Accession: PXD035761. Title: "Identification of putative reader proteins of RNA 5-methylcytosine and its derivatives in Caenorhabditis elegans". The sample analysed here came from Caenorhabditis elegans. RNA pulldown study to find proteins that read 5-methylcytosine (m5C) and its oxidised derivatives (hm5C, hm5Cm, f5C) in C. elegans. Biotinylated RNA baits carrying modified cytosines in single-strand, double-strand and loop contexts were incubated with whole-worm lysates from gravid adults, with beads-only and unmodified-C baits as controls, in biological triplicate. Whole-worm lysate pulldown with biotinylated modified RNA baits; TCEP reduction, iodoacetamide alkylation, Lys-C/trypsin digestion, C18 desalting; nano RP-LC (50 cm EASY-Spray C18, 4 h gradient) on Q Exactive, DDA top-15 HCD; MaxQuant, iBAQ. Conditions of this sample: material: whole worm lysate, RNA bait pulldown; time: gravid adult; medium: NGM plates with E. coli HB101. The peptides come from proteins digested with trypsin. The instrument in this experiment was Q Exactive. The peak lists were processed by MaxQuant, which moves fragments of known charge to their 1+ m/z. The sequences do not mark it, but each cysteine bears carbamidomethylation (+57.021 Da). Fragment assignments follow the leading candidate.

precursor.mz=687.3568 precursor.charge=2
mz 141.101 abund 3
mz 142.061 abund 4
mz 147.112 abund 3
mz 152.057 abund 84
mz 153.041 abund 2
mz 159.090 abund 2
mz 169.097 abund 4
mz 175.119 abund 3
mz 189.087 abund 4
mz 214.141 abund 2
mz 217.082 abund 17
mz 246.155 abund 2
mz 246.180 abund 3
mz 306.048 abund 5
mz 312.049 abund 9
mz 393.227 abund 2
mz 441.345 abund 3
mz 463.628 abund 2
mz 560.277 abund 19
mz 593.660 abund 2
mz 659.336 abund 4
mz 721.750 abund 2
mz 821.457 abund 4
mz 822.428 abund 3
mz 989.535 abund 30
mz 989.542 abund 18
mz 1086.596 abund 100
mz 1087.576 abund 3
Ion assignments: 147.11 [y1 +K], 246.18 [y2 +V], 821.46 [y8], 989.54 [y10 +PA], 1086.60 [y11 +P], 217.08 [b2 +SE], 189.09 [a2], 141.10 [int(AP-CO)], 169.10 [int(AP)]
Candidates: {"SEAPPAFGQSGVVK": "90%"}
Modifications: none
Calculated monoisotopic mass: 1372.6987 Da
Precursor error: +0.3 ppm
Matched intensity: 46%
Backbone bonds with an ion: 6 of 13
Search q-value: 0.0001
Measured neutral mass: 1372.699 Da
Residues whose order the peaks leave open: S1-E2, P5-A6, F7-V12